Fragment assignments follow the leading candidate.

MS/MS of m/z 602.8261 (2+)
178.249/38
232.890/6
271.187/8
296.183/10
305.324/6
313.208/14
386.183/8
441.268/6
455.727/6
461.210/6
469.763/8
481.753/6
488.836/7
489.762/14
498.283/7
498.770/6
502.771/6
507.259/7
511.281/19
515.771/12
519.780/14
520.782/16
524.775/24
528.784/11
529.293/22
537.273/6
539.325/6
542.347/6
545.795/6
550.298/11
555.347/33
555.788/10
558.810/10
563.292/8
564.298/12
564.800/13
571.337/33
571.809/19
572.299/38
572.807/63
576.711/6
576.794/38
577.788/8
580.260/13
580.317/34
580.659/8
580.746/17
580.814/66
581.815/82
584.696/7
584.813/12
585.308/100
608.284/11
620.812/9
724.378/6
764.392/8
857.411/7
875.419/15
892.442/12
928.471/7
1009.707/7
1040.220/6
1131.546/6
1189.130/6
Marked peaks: 608.284 [y5]; 892.442 [y7 +QR]; 524.775 [y8++ +R]; 313.208 [b2 +RR]; 441.268 [b3 +Q]; 469.763 [b7++]; 386.183 [y3-H2O]; 875.419 [y7-NH3]; 515.771 [y8-H2O++]; 296.183 [b2-NH3]; 511.281 [b8-H2O++]
Proposed sequence: RRQRGFHTF - 0.90
Elemental formula: C53H81N21O12 | Share of listed intensity explained: 13% | Residues whose order the peaks leave open: G5-H7, T8-F9

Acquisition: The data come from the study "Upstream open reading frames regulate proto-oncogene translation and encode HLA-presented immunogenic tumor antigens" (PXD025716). The sample was taken from Homo sapiens. Sample conditions: material: CD34-enriched hematopoietic progenitor cells from mobilized blood; clinical group: benign (no hematological malignancy); extract: HLA class I peptides (W6/32 immunoaffinity); method: nano-LC-MS/MS, Orbitrap Fusion Lumos, CID, positive. Enzyme: none (no digestion step). Fragmentation by CID.